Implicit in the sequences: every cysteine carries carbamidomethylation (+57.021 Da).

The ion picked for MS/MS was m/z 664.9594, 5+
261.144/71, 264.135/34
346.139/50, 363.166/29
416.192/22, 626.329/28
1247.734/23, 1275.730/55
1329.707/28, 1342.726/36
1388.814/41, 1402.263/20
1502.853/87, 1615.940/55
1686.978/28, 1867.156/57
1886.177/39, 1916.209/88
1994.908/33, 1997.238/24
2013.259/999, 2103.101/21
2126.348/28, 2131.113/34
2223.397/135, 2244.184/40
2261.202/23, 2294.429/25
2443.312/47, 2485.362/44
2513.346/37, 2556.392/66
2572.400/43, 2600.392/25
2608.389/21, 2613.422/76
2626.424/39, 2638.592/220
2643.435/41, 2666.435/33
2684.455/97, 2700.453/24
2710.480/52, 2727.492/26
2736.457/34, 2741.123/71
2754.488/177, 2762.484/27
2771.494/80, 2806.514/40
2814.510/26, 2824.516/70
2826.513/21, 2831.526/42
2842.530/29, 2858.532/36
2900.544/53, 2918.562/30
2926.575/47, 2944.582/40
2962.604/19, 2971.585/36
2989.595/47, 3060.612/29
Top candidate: AQKAQALRLASHLNLAM(ox)CHLKLQAFSAAIE [90%]
PTMs: oxidation on M17
Chemical formula: C145H242N44O41S2
Error: -1.2 ppm
Cleavages seen: 14 of 29
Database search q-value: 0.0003
From protein: Peptidyl-prolyl cis-trans isomerase FKBP4 (FKBP4, Q02790)
Taxon: Homo sapiens
Residues the ladder does not order: A1-H12, M17-H19, K21-L22, I29-E30
Interpreted peaks: 261.144 (y2) | 1275.730 (b12) | 1388.814 (b13) | 1502.853 (b14) | 1615.940 (b15) | 1686.978 (b16) | 2131.113 (b19) | 2244.184 (b20) | 2485.362 (b22) | 2613.422 (b23) | 2684.455 (b24) | 1342.726 (b24^2+) | 2831.526 (b25) | 2918.562 (b26) | 2989.595 (b27) | 3060.612 (b28) | 2858.532 (y26-64) | 2666.435 (b24-18) | 2814.510 (b25-17) | 2900.544 (b26-18) | 2971.585 (b27-18) | 1247.734 (a12) | 2103.101 (a19)

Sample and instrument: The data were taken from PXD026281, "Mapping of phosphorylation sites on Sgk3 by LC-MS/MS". organism=Homo sapiens. Conditions of this sample: strain: HEK 293T cells (expression host); material: purified recombinant Sgk3 protein; extract: GluC digest. Proteins were proteolysed with Glu-C. Recorded on Q Exactive. Peaks come from MaxQuant's processed lists, in which most multiply charged fragments are given as 1+.